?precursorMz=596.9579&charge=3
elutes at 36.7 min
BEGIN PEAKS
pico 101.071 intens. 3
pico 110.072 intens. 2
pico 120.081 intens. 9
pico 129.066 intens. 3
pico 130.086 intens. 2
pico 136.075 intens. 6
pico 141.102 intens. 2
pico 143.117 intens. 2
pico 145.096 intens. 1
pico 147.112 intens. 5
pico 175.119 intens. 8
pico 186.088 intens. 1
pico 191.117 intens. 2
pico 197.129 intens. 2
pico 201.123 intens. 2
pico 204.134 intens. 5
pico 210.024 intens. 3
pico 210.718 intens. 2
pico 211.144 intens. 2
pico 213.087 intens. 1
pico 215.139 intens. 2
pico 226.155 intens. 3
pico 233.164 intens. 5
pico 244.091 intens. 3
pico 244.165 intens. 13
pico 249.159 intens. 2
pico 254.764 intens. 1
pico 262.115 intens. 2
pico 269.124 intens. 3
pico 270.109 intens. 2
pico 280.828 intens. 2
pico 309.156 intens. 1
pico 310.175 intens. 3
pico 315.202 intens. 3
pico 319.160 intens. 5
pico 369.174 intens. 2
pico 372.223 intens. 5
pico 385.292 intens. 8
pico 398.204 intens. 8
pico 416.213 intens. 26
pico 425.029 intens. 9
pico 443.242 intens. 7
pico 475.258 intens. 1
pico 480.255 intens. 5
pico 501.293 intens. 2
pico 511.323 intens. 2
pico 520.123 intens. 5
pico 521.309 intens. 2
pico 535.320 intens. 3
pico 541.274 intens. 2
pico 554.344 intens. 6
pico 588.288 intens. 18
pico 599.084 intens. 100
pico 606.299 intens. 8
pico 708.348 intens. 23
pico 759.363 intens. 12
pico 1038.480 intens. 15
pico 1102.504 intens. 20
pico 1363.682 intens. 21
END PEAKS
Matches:
* GADGM(+15.99)LHFSGLVATPDGK (confidence 0.90)
Mods: oxidation on M5
Molecular formula: C77H121N21O26S
Theoretical neutral mass: 1787.8512 Da
Matched intensity: 24%
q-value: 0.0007
From protein: Porphobilinogen deaminase, chloroplastic (CHLRE_16g663900v5, A8JFB1)
Protein positions: 294-311
Species: Chlamydomonas reinhardtii
Neutral mass: 1787.852 Da
Order not fixed by the main ion series: G1-A2, G4-L11, V12-T14
What each peak is: 101.071 -> a(2), 110.072 -> immonium H, 120.081 -> immonium F, 129.066 -> b(2), 130.086 -> y(1)-NH3, 147.112 -> y(1), 204.134 -> y(2), 244.091 -> b(3), 270.109 -> int PDG, 319.160 -> y(3), 398.204 -> y(4)-H2O, 416.213 -> y(4), 606.299 -> y(12)-NH3++, 1102.504 -> b(11)

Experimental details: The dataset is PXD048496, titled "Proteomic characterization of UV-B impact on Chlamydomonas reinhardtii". Material from Chlamydomonas reinhardtii was analysed. Sample details: material: cells, membrane-enriched pellet; treatment: UV-B; time: 16 h; medium: High Salt Medium. Enzymatic digestion was performed using trypsin. The instrument in this experiment was Q Exactive HF.